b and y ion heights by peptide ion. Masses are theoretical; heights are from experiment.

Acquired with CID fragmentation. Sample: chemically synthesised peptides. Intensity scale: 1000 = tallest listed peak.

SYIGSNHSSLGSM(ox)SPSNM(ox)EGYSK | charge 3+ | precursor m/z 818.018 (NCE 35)
234.145;21[y2] 251.103;75[b2]
364.187;59[b3] 365.657;22[y6^2]
380.175;5[b7^2] 397.208;34[y3]
421.208;13[b4] 422.679;15[y7^2]
454.230;104[y4] 466.195;6[y8^2]
467.207;14[b9^2] 508.240;9[b5]
514.721;630[y9^2] 552.259;10[b11^2]
558.237;254[y10^2] 583.272;99[y5]
595.775;52[b12^2] 631.755;127[y11^2]
669.293;202[b13^2] 675.271;130[y12^2]
703.782;859[y13^2] 712.809;458[b14^2]
730.308;96[y6] 759.342;39[b7]
760.324;127[y14^2] 761.336;77[b15^2]
803.840;22[y15^2] 804.852;62[b16^2]
844.351;107[y7] 846.374;40[b8]
847.356;47[y16^2] 861.873;50[b17^2]
915.885;34[y17^2] 931.383;99[y8]
933.406;104[b9] 935.391;129[b18^2]
972.907;41[y18^2] 999.912;118[b19^2]
1028.423;1000[b20^2] 1028.435;1000[y9]
1044.933;812[y20^2] 1046.490;532[b10]
1101.476;911[y21^2] 1103.512;152[b11]
1109.954;395[b21^2] 1115.467;364[y10]
1153.470;125[b22^2] 1190.544;112[b12]
1262.503;33[y11] 1337.579;101[b13]
1349.535;13[y12] 1406.556;53[y13]
1424.611;161[b14] 1519.640;4[y14]
1608.696;1[b16]

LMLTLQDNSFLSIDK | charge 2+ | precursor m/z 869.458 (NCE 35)
245.132;16[b2] 262.140;81[y2]
358.216;50[b3] 375.224;82[y3]
405.224;2[y7^2] 459.264;133[b4]
462.245;394[y8^2] 462.256;394[y4]
572.348;168[b5] 575.340;202[y5]
583.788;44[y10^2] 640.330;97[y11^2]
690.854;66[y12^2] 700.406;144[b6]
722.408;141[y6] 747.396;648[y13^2]
809.440;192[y7] 812.916;104[y14^2]
815.433;149[b7] 923.483;295[y8]
929.476;58[b8] 1016.508;34[b9]
1038.510;701[y9] 1163.577;66[b10]
1166.569;1000[y10] 1276.661;188[b11]
1279.653;422[y11] 1363.693;92[b12]
1380.701;456[y12] 1476.777;96[b13]
1493.785;128[y13] 1591.804;59[b14]
1624.825;3[y14]

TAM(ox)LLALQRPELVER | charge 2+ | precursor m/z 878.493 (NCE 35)
304.162;66[y2] 320.127;30[b3]
403.230;69[y3] 433.212;64[b4]
449.759;37[y7^2] 507.792;103[b9^2]
516.314;1000[y4] 546.296;67[b5]
570.330;68[y9^2] 605.849;177[y10^2]
617.333;125[b6] 645.357;32[y5]
662.391;123[y11^2] 677.382;62[b12^2]
718.933;215[y12^2] 730.417;214[b7]
742.409;807[y6] 791.437;77[b14^2]
792.451;106[y13^2] 827.969;117[y14^2]
858.475;124[b8] 898.510;67[y7]
1014.576;311[b9] 1026.569;49[y8]
1111.629;35[b10] 1139.653;365[y9]
1210.690;45[y10] 1240.672;661[b11]
1323.774;21[y11] 1353.756;66[b12]
1436.858;16[y12] 1452.824;94[b13]
1581.867;611[b14] 1583.894;24[y13]

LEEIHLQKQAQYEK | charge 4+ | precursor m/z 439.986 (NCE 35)
147.113;34[y1] 220.113;1[y3^2]
243.134;241[b2] 276.155;8[y2]
284.142;3[y4^2] 298.828;4[y7^3]
311.663;39[b5^2] 319.661;6[y5^2]
331.191;1[b8^3] 341.514;5[y8^3]
368.205;16[b6^2] 372.177;44[b3]
379.208;62[y9^3] 383.690;33[y6^2]
397.556;17[b10^3] 424.895;153[y10^3]
432.235;12[b7^2] 440.242;2[b11^3]
447.738;32[y7^2] 462.589;396[y11^3]
485.261;12[b4] 496.282;18[b8^2]
505.604;1000[y12^3] 511.767;79[y8^2]
548.618;947[y13^3] 560.311;19[b9^2]
567.277;30[y4] 568.309;206[y9^2]
595.830;16[b10^2] 622.320;32[b5]
636.838;140[y10^2] 638.314;81[y5]
659.859;11[b11^2] 693.380;81[y11^2]
735.404;6[b6] 741.391;17[b12^2]
757.902;4[y12^2] 766.373;36[y6]
863.462;4[b7] 894.468;8[y7]
1022.527;2[y8] 1135.611;1[y9]

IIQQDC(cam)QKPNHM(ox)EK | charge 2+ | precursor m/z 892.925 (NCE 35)
276.155;22[y2] 355.234;81[b3]
423.191;85[y3] 450.224;37[y7^2]
483.293;44[b4] 560.250;50[y4]
598.320;117[b5] 613.303;18[b10^2]
674.293;13[y5] 715.811;25[y11^2]
755.350;125[b12^2] 758.350;73[b6]
771.345;1000[y6] 779.840;304[y12^2]
819.872;210[b13^2] 836.383;34[y13^2]
899.440;11[y7] 1014.504;228[b8]
1027.499;73[y8] 1111.556;20[b9]
1187.530;263[y9] 1302.557;99[y10]
1362.658;175[b11] 1430.615;53[y11]